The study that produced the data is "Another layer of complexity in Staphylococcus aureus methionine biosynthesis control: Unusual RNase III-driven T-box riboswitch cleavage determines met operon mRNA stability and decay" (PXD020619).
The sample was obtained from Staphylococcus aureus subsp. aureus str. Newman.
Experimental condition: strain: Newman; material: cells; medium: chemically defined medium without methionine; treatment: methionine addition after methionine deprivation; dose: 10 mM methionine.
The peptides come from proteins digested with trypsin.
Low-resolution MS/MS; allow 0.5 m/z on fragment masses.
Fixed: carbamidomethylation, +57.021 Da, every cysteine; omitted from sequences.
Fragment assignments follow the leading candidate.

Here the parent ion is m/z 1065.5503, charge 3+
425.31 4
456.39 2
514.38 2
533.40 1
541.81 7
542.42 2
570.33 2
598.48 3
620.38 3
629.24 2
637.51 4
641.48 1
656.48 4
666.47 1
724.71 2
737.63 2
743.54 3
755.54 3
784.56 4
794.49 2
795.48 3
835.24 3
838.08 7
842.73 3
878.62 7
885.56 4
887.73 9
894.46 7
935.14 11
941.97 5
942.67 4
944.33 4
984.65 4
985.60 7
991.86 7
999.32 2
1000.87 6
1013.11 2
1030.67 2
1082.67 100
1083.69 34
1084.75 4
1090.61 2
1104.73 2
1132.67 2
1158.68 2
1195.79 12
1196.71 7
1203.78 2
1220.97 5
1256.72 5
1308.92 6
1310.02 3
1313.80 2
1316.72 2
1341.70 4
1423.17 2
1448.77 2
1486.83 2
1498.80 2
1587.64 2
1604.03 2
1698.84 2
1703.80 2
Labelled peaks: 425.31 [y3]; 514.38 [b5]; 598.48 [y11(2+)]; 620.38 [y5-NH3]; 637.51 [y5]; 656.48 [a7]; 755.54 [b8]; 794.49 [b15(2+)]; 878.62 [b17-H2O(2+)]; 887.73 [b17(2+)]; 935.14 [b18-H2O(2+) or y17-NH3(2+)]; 985.60 [y9]; 1000.87 [b19(2+)]; 1082.67 [y10]; 1195.79 [y11]; 1196.71 [y11 M+1]; 1220.97 [y22(2+)]; 1308.92 [y12]; 1310.02 [y12 M+1]
Peptide call: VTVDVGIAEAKPEDYDALLIPGGFSPDHLR
Match confidence: fairly confident
Elemental formula: C144H224N36O46 | Intensity explained: 55% | Observed mass: 3193.629 Da | Order not fixed by the main ion series: V1-V5, G6-A8, E9-Y15, D16-A17, G22-S25, P26-D27, H28-R30